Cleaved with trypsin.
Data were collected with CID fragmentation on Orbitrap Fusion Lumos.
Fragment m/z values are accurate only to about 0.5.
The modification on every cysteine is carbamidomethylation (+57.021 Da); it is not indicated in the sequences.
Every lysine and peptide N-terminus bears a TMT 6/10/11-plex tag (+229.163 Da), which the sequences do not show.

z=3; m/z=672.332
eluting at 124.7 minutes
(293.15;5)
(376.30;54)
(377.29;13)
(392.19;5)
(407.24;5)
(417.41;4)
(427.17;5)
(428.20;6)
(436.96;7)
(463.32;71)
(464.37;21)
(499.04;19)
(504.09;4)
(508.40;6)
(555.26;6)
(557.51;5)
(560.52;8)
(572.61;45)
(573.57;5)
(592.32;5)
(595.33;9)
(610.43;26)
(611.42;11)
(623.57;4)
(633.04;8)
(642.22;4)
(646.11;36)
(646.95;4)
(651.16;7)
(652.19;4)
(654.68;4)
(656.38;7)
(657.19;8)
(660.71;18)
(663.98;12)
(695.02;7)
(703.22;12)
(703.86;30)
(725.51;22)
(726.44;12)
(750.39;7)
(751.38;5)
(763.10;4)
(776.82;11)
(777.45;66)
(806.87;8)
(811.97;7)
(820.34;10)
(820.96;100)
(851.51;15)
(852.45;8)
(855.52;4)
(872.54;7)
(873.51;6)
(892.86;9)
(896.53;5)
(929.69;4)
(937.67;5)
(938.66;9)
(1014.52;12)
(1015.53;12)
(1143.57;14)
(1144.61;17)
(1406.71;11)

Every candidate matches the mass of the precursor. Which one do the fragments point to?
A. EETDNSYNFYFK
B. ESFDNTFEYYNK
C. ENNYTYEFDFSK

Answer C: ENNYTYEFDFSK. Number of matched b and y ions: 4 for A, 2 for B and 11 for C.

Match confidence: 0.99
Assigned peaks: 376.30 [y1], 377.29 [y1 iso1], 436.96 [y5^2+], 463.32 [y2], 464.37 [y2 iso1], 499.04 [b6-H2O^2+], 572.61 [b7^2+], 592.32 [y3-H2O], 610.43 [y3], 611.42 [y3 iso1], 646.11 [b8^2+], 703.22 [b9^2+], 725.51 [y4], 726.44 [y4 iso1], 750.39 [b4], 776.82 [b10^2+], 851.51 [b5], 852.45 [b5 iso1], 855.52 [y5-NH3], 872.54 [y5], 1014.52 [b6], 1143.57 [b7]